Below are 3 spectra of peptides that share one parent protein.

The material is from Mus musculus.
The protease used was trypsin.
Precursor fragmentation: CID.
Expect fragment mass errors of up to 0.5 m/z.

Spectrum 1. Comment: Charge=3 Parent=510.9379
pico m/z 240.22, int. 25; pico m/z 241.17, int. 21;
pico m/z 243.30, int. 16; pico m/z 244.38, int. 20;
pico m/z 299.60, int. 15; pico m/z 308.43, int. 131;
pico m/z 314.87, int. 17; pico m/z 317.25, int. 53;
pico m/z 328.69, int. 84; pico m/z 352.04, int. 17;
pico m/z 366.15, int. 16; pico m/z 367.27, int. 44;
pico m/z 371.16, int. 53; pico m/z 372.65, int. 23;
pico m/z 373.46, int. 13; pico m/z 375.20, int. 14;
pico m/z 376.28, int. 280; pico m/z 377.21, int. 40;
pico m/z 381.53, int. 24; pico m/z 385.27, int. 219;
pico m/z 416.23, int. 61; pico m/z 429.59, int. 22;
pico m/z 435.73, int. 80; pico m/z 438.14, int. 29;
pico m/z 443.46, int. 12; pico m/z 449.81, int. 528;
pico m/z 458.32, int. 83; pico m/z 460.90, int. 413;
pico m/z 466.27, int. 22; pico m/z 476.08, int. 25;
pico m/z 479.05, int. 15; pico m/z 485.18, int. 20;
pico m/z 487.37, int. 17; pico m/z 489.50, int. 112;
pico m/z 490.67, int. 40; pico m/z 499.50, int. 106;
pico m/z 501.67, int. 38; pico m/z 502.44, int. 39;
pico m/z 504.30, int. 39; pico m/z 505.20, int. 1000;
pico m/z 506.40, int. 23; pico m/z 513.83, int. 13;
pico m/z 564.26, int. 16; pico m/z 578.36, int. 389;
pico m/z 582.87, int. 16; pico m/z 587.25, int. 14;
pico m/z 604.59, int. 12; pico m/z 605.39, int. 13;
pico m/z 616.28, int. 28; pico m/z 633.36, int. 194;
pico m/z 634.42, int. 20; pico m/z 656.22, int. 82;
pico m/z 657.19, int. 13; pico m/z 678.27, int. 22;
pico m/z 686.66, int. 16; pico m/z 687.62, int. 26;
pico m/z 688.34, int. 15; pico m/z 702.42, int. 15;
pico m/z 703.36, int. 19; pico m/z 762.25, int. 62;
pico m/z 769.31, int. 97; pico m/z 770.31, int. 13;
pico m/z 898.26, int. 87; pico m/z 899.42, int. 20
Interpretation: [TMT6plex]-HC[Carbamidomethyl]ELEQEK[TMT6plex], probability 99%
Ions assigned: y3 2+ = 317.25, b3 2+ = 328.69, b1 = 367.27, y1 = 376.28, y1 isotope = 377.21, b4 2+ = 385.27, y5 2+ = 438.14, b5 2+ = 449.81, y2 = 505.20, b7 2+ = 578.36, y3-NH3 = 616.28, y3 = 633.36, y3 isotope = 634.42, b3 = 656.22, b3 isotope = 657.19, y4 = 762.25, b4 = 769.31, b4 isotope = 770.31, b5 = 898.26, b5 isotope = 899.42

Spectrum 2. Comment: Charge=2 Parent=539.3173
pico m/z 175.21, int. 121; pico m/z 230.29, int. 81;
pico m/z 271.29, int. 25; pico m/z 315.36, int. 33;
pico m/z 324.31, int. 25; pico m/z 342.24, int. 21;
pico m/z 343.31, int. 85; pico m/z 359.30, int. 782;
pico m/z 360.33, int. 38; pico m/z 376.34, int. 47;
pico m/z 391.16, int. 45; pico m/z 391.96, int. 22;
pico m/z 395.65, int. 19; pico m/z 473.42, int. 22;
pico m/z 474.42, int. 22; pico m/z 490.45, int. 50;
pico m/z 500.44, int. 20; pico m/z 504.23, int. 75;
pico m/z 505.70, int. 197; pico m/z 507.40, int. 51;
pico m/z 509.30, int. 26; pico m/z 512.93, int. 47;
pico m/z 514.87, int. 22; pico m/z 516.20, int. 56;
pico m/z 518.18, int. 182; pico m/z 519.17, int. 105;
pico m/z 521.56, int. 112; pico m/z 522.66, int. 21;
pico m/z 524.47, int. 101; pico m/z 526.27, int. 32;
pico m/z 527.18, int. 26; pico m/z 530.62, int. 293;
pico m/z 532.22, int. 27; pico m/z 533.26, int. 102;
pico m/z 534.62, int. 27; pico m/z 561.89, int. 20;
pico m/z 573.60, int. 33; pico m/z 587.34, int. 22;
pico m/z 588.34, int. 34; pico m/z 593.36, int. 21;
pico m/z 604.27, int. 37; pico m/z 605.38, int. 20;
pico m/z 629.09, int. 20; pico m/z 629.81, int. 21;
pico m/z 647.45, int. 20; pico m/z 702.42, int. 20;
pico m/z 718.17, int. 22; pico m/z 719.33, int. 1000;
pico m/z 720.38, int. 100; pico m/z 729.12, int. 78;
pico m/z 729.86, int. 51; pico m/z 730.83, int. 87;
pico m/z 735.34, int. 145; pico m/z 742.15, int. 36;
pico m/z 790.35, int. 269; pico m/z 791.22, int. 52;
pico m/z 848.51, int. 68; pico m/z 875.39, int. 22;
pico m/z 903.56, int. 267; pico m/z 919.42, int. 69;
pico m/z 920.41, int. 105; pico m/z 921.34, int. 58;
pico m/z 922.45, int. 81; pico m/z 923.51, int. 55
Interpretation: [TMT6plex]-LFNDAIR, probability 99%
Ions assigned: y1 = 175.21, y2-NH3 = 271.29, a1 = 315.36, y3-NH3 = 342.24, b1 = 343.31, y3 = 359.30, y3 isotope = 360.33, b2 = 490.45, precursor-H2O 2+ = 530.62, b3-NH3 = 587.34, y5 = 588.34, b3 = 604.27, b4-NH3 = 702.42, b4 = 719.33, b4 isotope = 720.38, y6 = 735.34, b5 = 790.35, b5 isotope = 791.22, b6 = 903.56

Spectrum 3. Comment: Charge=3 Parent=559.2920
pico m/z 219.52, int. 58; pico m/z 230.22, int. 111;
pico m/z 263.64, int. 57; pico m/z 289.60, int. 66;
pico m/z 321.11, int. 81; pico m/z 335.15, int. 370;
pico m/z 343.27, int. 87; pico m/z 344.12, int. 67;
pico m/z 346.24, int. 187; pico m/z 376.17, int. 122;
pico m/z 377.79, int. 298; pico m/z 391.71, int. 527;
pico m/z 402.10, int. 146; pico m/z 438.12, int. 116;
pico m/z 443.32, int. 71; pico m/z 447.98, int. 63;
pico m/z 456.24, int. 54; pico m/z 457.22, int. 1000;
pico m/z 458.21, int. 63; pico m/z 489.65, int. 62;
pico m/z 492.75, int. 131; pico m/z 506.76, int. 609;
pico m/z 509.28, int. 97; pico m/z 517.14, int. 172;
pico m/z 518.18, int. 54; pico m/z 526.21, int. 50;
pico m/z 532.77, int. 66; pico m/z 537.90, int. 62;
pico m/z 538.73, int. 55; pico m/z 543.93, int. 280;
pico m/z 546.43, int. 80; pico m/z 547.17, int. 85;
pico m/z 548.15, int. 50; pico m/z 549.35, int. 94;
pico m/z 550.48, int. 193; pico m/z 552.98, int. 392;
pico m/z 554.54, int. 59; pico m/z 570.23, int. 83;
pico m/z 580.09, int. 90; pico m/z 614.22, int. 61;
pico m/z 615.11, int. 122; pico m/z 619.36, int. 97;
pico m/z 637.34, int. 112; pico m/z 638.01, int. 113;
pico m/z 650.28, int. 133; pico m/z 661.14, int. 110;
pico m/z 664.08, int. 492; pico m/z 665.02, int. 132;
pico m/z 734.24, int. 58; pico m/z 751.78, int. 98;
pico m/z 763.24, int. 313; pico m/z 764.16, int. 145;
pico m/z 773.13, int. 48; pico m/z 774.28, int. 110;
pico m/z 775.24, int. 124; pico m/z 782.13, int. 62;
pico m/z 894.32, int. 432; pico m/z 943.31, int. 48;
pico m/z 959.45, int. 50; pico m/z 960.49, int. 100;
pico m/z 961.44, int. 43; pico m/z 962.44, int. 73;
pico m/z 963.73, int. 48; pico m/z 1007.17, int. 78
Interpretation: [TMT6plex]-AHAC[Carbamidomethyl]IMVFDVQR, probability 99%
Ions assigned: b2 2+ = 219.52, b4 2+ = 335.15, b5 2+ = 391.71, y3 = 402.10, b2 = 438.12, b6 2+ = 457.22, b7 2+ = 506.76, b3 = 509.28, y4 = 517.14, y4 isotope = 518.18, b8 2+ = 580.09, b9 2+ = 638.01, y5 = 664.08, y5 isotope = 665.02, b11 2+ = 751.78, y6 = 763.24, y6 isotope = 764.16, y7 = 894.32

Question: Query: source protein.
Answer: Rab-like protein 2A (Rabl2, E9Q9D5).

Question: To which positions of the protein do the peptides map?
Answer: HCELEQEK (8-15), AHACIMVFDVQR (94-105), LFNDAIR (170-176).

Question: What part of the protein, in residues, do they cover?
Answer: They cover 27 of 223 residues (12%).